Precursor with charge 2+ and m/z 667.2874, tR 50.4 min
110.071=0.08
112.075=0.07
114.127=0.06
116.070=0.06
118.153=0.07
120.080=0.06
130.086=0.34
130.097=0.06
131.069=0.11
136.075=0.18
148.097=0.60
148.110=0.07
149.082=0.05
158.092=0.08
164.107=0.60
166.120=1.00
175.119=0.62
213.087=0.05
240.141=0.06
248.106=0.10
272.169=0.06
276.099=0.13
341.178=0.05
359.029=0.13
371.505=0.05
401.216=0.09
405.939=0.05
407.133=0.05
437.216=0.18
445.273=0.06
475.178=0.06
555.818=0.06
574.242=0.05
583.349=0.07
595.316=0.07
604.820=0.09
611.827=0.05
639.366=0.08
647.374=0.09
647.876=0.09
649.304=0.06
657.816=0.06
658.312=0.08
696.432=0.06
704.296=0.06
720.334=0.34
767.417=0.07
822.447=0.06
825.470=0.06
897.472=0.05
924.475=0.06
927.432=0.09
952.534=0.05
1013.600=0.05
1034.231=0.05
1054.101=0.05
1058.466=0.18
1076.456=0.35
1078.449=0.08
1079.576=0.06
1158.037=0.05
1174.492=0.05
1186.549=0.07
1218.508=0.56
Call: [+28.0313]-SC[+57.0215]MC[+57.0215]TAGYSLR
Est. probability: 90%
Could also be: none found
Elemental formula: C53H88N16O18S3; Precursor mass error: -1.7 ppm; Matched intensity: 25%; Bond coverage: 6 of 10; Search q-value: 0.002; Taxon: Mus musculus; Observed mass: 1332.560 Da
Matched peaks:
116.070 → b1
136.075 → imm Y
158.092 → y1-17
175.119 → y1
248.106 → a2
276.099 → b2
595.316 → y5
767.417 → y7
927.432 → y8
1058.466 → y9
1218.508 → y10

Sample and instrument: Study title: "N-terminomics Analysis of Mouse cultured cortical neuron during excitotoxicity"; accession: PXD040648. The biological source of the sample is Mus musculus. Sample conditions: strain: C57BL/6; material: primary cortical neurons (embryonic, 7 days in vitro); medium: neurobasal medium with B27; extract: N-terminal peptide enrichment (TAILS); fraction: fraction 1. Digestion enzyme: trypsin. Fragmentation was carried out by HCD, with LTQ Orbitrap as the instrument.